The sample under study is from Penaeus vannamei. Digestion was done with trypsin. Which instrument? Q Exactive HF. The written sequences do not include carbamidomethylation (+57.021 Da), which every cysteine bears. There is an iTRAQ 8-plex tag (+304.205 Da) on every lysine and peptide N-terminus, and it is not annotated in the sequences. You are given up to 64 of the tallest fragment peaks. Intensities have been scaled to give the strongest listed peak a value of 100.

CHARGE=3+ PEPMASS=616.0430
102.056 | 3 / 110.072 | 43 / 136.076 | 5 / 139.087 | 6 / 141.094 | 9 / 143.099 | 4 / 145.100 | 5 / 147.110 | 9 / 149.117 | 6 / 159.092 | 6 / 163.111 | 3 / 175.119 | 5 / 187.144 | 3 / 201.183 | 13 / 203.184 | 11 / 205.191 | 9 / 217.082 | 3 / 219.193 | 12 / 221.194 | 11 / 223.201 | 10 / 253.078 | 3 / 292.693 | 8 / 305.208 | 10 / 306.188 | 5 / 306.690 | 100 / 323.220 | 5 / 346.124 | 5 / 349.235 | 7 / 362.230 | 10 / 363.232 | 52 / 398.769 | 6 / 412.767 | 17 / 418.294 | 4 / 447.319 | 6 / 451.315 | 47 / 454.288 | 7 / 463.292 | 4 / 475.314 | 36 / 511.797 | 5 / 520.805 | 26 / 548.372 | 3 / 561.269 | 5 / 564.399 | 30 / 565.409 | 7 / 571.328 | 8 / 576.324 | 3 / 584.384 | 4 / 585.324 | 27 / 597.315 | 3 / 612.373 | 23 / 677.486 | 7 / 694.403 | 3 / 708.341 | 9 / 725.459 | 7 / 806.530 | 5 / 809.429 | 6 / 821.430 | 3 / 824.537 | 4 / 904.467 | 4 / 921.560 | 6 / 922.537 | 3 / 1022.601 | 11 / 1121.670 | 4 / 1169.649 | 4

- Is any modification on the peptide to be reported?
  Negative.

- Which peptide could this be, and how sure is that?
  GIHLVTDEILK
P(correct): 99%

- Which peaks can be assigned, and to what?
  immonium E 102.056; immonium H 110.072; int(TD) 217.082; b3^2+ 306.690; int(TDE) 346.124; b1 362.230; b4^2+ 363.232; b5^2+ 412.767; a2 447.319; y1 451.315; b6-H2O^2+ 454.288; b6^2+ 463.292; b2 475.314; y6^2+ 511.797; b7^2+ 520.805; y2 564.399; b8-H2O^2+ 576.324; a3 584.384; b8^2+ 585.324; b3 612.373; y3 677.486; b4 725.459; y4 806.530; b5 824.537; y5 921.560; y6 1022.601; y7 1121.670; b8 1169.649

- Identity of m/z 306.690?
  The signal at m/z 306.690 is annotated b3^2+: the first 3 residues (GIH), charge 2+.

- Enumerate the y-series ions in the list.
  y1, y2, y3, y4, y5, y6 and y7.

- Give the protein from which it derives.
  Uncharacterized protein (C7M84_011011, A0A423T2C8), residues 27 to 37.